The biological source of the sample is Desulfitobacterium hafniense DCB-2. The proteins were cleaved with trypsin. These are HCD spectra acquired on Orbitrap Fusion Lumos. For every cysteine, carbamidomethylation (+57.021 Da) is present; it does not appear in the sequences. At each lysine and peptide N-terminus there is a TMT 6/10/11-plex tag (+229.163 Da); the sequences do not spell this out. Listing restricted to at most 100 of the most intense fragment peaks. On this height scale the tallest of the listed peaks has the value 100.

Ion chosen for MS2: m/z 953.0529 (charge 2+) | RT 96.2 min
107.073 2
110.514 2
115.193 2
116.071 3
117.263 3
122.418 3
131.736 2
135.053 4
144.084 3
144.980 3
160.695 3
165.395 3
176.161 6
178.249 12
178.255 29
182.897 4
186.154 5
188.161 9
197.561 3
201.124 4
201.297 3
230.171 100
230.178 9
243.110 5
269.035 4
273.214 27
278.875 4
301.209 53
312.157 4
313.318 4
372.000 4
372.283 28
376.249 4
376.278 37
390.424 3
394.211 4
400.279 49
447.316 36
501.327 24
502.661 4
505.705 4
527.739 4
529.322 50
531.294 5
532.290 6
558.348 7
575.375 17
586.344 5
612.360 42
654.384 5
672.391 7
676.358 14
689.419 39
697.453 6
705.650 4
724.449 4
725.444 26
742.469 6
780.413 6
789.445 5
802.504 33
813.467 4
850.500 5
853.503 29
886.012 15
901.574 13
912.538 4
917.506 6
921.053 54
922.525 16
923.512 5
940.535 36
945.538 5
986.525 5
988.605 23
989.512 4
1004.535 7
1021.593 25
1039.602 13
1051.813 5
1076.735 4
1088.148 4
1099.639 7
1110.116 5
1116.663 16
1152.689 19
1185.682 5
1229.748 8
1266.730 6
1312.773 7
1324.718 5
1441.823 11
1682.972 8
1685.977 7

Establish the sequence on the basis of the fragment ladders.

Neutral precursor mass: 1904.091 Da, from m/z 953.0529 at charge 2+.

y series (read from the C-terminus; start 19.018, water plus a proton):
y1 376.278: +357.260 = K(+229.16)
y2 447.316: +71.038 = A
y3 575.375: +128.059 = Q
y4 689.419: +114.044 = N
y5 802.504: +113.085 = L/I
y6 901.574: +99.070 = V
y7 988.605: +87.031 = S
y8 1116.663: +128.058 = Q
y9 1229.748: +113.085 = L/I
Step from the final y ion to the whole peptide (MH+): 675.35 = an unassigned stretch

b ions: N-terminus first, starting mass one proton (1.007):
b1 301.209: +300.202 = A with the terminal +229.16
b2 400.279: +99.070 = V
b3 529.322: +129.043 = E
b4 676.358: +147.036 = M(+15.99)
b5 789.445: +113.087 = L/I
b6 917.506: +128.061 = Q
b7 1004.535: +87.029 = S

Matched peptide: AVEM[Oxidation]LQSVINQAK. Calculated mass: 1904.081 Da. Telling L from I takes more than these masses.

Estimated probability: 99%
Assignments: 230.171 = whole tag, 921.053 = precursor-CH4SO^2, 301.209 = b1, 529.322 = b3, 400.279 = b2, 612.360 = b4-CH4SO, 689.419 = y4, 376.278 = y1, 447.316 = y2, 940.535 = b7-CH4SO, 802.504 = y5, 853.503 = b6-CH4SO, 372.283 = a2, 273.214 = a1, 725.444 = b5-CH4SO, 501.327 = a3, 988.605 = y7, 1152.689 = b9-CH4SO, 575.375 = y3, 1116.663 = y8, 676.358 = b4, 1039.602 = b8-CH4SO, 901.574 = y6, 1441.823 = y11-CH4SO, 1229.748 = y9, 558.348 = y3-NH3, 672.391 = y4-NH3, 1099.639 = y8-NH3, 1004.535 = b7, 917.506 = b6, 1266.730 = b10-CH4SO, 789.445 = b5, 986.525 = b7-H2O, 243.110 = NQ internal